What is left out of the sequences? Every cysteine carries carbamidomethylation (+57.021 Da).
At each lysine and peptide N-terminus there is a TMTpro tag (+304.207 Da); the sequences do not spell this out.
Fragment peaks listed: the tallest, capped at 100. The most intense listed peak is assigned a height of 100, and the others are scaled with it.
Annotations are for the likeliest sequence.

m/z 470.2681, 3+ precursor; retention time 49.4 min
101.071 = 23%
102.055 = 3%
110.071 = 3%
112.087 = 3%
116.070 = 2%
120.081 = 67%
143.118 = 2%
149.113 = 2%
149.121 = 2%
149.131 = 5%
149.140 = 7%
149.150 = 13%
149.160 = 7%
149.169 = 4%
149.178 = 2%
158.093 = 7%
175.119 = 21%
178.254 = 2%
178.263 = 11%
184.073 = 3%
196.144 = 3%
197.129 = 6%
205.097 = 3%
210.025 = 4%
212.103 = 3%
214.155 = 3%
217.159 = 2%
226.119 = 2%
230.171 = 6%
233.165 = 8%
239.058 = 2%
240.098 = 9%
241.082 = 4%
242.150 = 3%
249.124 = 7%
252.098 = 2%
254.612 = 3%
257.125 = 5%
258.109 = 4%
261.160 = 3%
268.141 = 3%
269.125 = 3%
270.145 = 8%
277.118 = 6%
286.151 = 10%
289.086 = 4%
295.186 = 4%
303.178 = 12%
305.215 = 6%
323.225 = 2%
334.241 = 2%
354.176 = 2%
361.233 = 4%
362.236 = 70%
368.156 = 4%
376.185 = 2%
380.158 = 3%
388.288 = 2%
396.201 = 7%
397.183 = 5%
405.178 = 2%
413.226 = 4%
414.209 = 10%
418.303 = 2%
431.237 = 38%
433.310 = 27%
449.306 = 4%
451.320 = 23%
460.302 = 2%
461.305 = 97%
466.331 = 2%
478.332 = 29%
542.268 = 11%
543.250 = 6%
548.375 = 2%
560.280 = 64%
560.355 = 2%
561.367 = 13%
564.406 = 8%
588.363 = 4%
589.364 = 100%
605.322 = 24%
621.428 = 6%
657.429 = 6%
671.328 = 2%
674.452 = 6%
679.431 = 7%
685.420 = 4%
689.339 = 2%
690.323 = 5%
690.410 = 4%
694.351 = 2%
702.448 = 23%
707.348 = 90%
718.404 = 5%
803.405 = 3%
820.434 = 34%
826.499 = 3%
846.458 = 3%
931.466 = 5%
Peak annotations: 175.119: y1, 303.178: y2, 431.237: y3, 560.280: y4, 707.348: y5, 354.176: y5++, 820.434: y6, 362.236: b1, 461.305: b2, 589.364: b3, 702.448: b4, 158.093: y1-NH3, 286.151: y2-NH3, 413.226: y3-H2O, 414.209: y3-NH3, 542.268: y4-H2O, 543.250: y4-NH3, 689.339: y5-H2O, 690.323: y5-NH3, 803.405: y6-NH3, 931.466: y7-NH3, 685.420: b4-NH3, 334.241: a1, 433.310: a2, 561.367: a3, 674.452: a4, 214.155: internal QL-CO, 233.165: internal LF-CO, 240.098: internal EQ-H2O, 242.150: internal QL, 249.124: internal FE-CO, 257.125: internal QQ, 258.109: internal EQ, 261.160: internal LF, 277.118: internal FE, 405.178: internal FEQ, 101.071: immonium Q, 102.055: immonium E, 112.087: immonium R-NH3, 120.081: immonium F, 305.215: whole tag
Interpretation: GVQLFEQQR (99%)
Molecular formula: C56[13C]7H102N16[15N]2O18
Theoretical neutral mass: 1407.7795 Da
Intensity explained: 73%
Backbone bonds with an ion: 8 of 8
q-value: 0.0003
Source protein: Synaptopodin 2-like protein (Synpo2l, Q8BWB1)
Neutral mass: 1407.782 Da

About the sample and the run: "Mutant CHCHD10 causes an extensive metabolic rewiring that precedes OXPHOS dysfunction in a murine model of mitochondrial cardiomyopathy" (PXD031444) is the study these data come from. Derived from Mus musculus. The sample: material: heart. Proteolysis: trypsin. Data were collected with HCD fragmentation on Orbitrap Fusion Lumos.